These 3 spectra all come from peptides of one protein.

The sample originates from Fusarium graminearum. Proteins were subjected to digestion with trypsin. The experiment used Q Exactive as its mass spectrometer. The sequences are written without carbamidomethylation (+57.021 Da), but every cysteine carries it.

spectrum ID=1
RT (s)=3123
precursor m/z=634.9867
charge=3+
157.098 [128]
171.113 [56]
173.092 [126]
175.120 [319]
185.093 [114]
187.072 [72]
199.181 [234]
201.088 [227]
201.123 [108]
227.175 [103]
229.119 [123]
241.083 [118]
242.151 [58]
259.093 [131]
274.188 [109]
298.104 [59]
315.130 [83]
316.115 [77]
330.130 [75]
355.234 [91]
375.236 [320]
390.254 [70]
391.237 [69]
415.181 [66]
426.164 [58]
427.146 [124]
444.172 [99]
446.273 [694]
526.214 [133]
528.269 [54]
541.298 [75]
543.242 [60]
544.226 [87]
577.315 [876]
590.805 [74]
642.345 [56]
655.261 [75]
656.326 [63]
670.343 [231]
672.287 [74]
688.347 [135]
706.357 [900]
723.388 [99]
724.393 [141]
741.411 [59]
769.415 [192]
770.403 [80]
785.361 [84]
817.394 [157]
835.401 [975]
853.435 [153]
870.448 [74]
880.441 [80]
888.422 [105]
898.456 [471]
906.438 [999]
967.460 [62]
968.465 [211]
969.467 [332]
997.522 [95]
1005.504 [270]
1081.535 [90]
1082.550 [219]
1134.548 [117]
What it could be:
#1 LLQGEEVEVAEEMATVR 0.99
Ions assigned: 175.120 = y1 | 274.188 = y2 | 375.236 = y3 | 446.273 = y4 | 577.315 = y5 | 706.357 = y6 | 835.401 = y7 | 906.438 = y8 | 1005.504 = y9 | 1134.548 = y10 | 227.175 = b2 | 355.234 = b3 | 541.298 = b5 | 670.343 = b6 | 769.415 = b7 | 898.456 = b8 | 997.522 = b9 | 688.347 = y6-H2O | 817.394 = y7-H2O | 888.422 = y8-H2O | 880.441 = b8-H2O | 199.181 = a2 | 642.345 = a6 | 741.411 = a7 | 171.113 = internal-VA | 173.092 = internal-AT | 187.072 = internal-GE | 201.088 = internal-AE | 201.123 = internal-TV | 229.119 = internal-EV | 241.083 = internal-EE-H2O | 242.151 = internal-LQ | 259.093 = internal-EE | 298.104 = internal-GEE-H2O | 315.130 = internal-QGE | 316.115 = internal-GEE | 330.130 = internal-AEE | 415.181 = internal-GEEV | 444.172 = internal-QGEE

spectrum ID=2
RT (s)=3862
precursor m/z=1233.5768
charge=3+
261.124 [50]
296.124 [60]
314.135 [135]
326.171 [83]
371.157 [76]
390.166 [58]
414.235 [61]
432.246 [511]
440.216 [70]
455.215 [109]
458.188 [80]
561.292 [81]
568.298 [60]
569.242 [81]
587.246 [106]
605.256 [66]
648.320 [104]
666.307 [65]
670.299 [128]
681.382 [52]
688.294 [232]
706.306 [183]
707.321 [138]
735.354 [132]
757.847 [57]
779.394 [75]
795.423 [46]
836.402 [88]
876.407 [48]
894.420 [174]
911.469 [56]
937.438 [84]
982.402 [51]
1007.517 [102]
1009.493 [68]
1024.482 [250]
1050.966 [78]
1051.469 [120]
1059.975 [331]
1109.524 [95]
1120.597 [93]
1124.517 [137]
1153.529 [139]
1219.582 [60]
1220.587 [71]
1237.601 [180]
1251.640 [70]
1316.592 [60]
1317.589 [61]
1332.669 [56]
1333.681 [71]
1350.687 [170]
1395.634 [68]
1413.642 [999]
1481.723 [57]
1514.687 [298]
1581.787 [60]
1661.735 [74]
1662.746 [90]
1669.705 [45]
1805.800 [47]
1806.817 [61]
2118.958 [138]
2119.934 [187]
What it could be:
#1 TEPLDNPELDLIMVPTDGSFTPYESTTSSEPTSK 0.99
Ions assigned: 432.246 = y4 | 561.292 = y5 | 648.320 = y6 | 735.354 = y7 | 836.402 = y8 | 937.438 = y9 | 1024.482 = y10 | 1153.529 = y11 | 1316.592 = y12 | 1413.642 = y13 | 707.321 = y13^2+ | 1514.687 = y14 | 757.847 = y14^2+ | 1661.735 = y15 | 1805.800 = y17 | 2118.958 = y20 | 1059.975 = y20^2+ | 1109.524 = y21^2+ | 670.299 = b6 | 1009.493 = b9 | 1124.517 = b10 | 1237.601 = b11 | 1350.687 = b12 | 1481.723 = b13 | 414.235 = y4-H2O | 1395.634 = y13-H2O | 1050.966 = y20-H2O^2+ | 1051.469 = y20-NH3^2+ | 1219.582 = b11-H2O | 1220.587 = b11-NH3 | 1332.669 = b12-H2O | 261.124 = internal-PY | 296.124 = internal-PTD-H2O | 314.135 = internal-PTD | 326.171 = internal-PLD | 371.157 = internal-PTDG | 390.166 = internal-PYE | 440.216 = internal-PLDN | 455.215 = internal-EPLD | 458.188 = internal-PTDGS | 568.298 = internal-PELDL | 605.256 = internal-PTDGSF | 666.307 = internal-PLDNPE | 681.382 = internal-PELDLI | 1317.589 = y12 M+1 | 1333.681 = b12-H2O M+1 | 1662.746 = y15 M+1 | 1806.817 = y17 M+1

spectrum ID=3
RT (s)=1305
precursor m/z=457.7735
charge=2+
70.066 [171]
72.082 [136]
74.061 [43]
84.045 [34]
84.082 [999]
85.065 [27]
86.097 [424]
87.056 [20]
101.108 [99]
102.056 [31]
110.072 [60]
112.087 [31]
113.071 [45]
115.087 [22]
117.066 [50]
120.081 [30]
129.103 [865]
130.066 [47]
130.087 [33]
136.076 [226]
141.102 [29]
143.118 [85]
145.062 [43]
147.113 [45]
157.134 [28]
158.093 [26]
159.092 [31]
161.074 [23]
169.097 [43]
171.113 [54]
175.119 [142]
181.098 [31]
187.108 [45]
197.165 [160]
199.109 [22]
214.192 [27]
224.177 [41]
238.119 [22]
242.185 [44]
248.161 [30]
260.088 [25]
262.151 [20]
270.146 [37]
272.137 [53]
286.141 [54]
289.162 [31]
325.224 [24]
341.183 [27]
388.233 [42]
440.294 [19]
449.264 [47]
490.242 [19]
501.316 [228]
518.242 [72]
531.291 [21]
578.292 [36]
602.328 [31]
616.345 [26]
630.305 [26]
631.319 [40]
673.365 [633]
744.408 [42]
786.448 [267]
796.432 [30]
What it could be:
#1 KIGDIVNR 0.99
Ions assigned: 175.119 = y1 | 289.162 = y2 | 388.233 = y3 | 501.316 = y4 | 616.345 = y5 | 673.365 = y6 | 786.448 = y7 | 242.185 = b2 | 158.093 = y1-NH3 | 272.137 = y2-NH3 | 224.177 = b2-H2O | 199.109 = b4-NH3^2+ | 101.108 = a1 | 214.192 = a2 | 449.264 = p-NH3^2+ | 286.141 = internal-IGD | 72.082 = V immonium | 84.082 = K-NH3 immonium | 86.097 = L/I immonium | 87.056 = N immonium | 112.087 = R-NH3 immonium

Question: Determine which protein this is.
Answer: RRM domain-containing protein (FUG_LOCUS257876, A0A4E9DWL7, Gibberella zeae).

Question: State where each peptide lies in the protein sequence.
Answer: TEPLDNPELDLIMVPTDGSFTPYESTTSSEPTSK (51-84), KIGDIVNR (125-132), LLQGEEVEVAEEMATVR (133-149).

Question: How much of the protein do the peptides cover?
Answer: Together they cover 59 out of 741 residues (8%).